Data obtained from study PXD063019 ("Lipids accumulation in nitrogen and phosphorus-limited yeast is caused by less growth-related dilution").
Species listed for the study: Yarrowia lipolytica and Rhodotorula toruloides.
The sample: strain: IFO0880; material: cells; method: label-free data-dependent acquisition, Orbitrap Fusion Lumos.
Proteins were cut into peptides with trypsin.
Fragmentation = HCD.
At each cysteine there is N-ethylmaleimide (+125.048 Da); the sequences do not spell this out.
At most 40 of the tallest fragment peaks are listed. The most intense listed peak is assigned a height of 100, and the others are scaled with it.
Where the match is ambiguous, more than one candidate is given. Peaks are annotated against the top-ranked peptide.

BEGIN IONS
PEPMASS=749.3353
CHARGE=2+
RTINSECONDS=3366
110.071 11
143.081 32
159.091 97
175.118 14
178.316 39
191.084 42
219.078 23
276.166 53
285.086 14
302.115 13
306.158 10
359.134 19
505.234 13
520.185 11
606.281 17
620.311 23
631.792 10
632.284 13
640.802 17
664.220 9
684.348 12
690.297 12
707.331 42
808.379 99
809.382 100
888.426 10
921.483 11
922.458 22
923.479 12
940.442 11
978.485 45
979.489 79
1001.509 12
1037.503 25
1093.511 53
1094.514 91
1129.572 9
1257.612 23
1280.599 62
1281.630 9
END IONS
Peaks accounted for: 175.118 -> y1; 276.166 -> y2; 505.234 -> y4; 606.281 -> y5; 707.331 -> y6; 808.379 -> y7; 978.485 -> y9; 1093.511 -> y10; 219.078 -> b2; 520.185 -> b4; 690.297 -> b6; 631.792 -> y11-NH3 2+; 191.084 -> a2; 302.115 -> internal-WD; 359.134 -> internal-WDG; 159.091 -> immonium W; 809.382 -> y7 iso1
Possible peptides:
1. SMWDGLTTTNDTR (99%)
Mods: none
Elemental formula: C61H96N18O24S
Share of listed intensity explained: 54%
Bond coverage: 9 of 12
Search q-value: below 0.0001
Cleavage: one end was not made by the enzyme